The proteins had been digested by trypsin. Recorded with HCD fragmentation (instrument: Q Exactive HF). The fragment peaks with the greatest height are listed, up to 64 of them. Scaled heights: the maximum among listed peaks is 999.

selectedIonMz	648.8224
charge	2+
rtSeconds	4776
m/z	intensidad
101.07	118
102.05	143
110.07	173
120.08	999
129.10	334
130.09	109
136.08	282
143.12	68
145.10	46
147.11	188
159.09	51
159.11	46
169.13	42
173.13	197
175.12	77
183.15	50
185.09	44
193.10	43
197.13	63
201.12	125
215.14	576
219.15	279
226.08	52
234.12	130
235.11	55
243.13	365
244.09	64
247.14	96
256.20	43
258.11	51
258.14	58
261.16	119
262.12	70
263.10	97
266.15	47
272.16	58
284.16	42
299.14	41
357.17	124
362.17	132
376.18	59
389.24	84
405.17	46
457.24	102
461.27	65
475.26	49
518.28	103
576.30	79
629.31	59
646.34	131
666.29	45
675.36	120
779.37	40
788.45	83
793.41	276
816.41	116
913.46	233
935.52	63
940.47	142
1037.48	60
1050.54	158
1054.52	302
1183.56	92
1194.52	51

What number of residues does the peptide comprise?
It contains 10 residues.

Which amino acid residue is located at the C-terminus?
Lysine, K.

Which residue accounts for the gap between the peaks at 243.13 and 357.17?
The residue matching the gap of 114.04 is asparagine (N), residue mass 114.04.

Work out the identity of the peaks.
y1	147.11
y3	389.24
y4	518.28
y5	646.34
y6	793.41
y7	940.47
y8	1054.52
y9	1183.56
b2	243.13
b3	357.17
b6	779.37
y1-H2O	129.10
y1-NH3	130.09
y2-H2O	258.14
y5-NH3	629.31
y8-NH3	1037.48
a2	215.14
internal EN-H2O	226.08
internal NF-CO	234.12
internal EN	244.09
internal QE	258.11
internal NF	262.12
internal FQE	405.17
Q immonium	101.07
E immonium	102.05
F immonium	120.08

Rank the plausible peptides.
LENFFQELEK, high

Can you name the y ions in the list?
y1, y3, y4, y5, y6, y7, y8 and y9.